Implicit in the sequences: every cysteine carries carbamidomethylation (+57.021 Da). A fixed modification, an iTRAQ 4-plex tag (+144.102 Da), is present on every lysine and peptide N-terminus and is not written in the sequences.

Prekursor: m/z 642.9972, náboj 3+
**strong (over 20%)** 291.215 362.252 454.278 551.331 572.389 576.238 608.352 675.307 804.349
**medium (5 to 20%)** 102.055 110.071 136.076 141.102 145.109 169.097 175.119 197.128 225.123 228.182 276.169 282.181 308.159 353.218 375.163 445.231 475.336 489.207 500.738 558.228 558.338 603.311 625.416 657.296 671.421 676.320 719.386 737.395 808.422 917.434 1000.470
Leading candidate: SELEEQQMHLNVGLR
Chance of being right: 0.90
Next best: none
Mods: only the fixed ones; Molecular formula: C78[13C]3H135N24[15N]O27S; Calculated mass: 1925.9751 Da; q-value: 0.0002; Measured neutral mass: 1925.970 Da
Assignments: {"cleaved tag": 145.109, "immonium H": 110.071, "y1+": 175.119, "b10-H2O++": 676.320, "y6+": 671.421, "b4+": 603.311, "y5+": 558.338, "immonium E": 102.055}

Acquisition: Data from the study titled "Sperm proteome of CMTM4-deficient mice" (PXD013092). Sample origin: Mus musculus. Sample conditions: material: sperm; itraq mix: Cmtm4 knockout and wild type. Cleaved with trypsin. The instrument was Q Exactive.